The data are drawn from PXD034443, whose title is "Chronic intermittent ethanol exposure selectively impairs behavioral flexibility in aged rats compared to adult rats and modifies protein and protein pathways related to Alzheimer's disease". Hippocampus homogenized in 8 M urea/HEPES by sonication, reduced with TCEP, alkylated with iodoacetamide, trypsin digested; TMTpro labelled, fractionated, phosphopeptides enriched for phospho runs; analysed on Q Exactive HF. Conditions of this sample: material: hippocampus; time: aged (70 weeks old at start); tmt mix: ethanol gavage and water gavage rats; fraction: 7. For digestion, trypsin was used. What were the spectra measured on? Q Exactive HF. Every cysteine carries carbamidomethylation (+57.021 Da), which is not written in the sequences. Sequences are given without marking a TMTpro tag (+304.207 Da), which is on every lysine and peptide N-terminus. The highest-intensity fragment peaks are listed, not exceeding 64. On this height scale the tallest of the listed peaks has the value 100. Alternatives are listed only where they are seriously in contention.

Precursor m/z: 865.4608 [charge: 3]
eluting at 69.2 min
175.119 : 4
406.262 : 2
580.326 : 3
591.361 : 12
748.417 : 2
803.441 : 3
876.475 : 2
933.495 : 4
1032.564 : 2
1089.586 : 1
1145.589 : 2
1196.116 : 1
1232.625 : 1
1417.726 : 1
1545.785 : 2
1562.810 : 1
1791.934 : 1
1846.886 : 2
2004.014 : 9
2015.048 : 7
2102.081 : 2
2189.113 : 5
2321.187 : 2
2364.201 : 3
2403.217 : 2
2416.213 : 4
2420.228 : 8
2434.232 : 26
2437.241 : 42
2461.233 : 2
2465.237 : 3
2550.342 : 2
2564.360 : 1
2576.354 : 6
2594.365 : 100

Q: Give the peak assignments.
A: {"175.12": "y1+ +R", "591.36": "y5+", "803.44": "y7+ +PD", "1562.81": "y15+", "2015.05": "y20+", "2102.08": "y21+ +S", "2189.11": "y22+ +S", "406.26": "b1+ +T", "580.33": "b3+ +SS", "748.42": "b5+ +PA", "876.48": "b6+ +Q", "933.50": "b7+ +G", "1032.56": "b8+ +V", "1089.59": "b9+ +G", "1791.93": "b16+", "2004.01": "b18+ +PD", "2321.19": "b21+ +LGF", "1417.73": "y13-NH3+", "1545.79": "y15-NH3+", "2403.22": "b22-NH3+", "2594.37": "parent+"}

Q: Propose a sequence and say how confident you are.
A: TSSPAQGVGASVSAMRPDLGFVR [confident, 99%]

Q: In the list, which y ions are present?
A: y1, y5, y7, y15, y20, y21 and y22.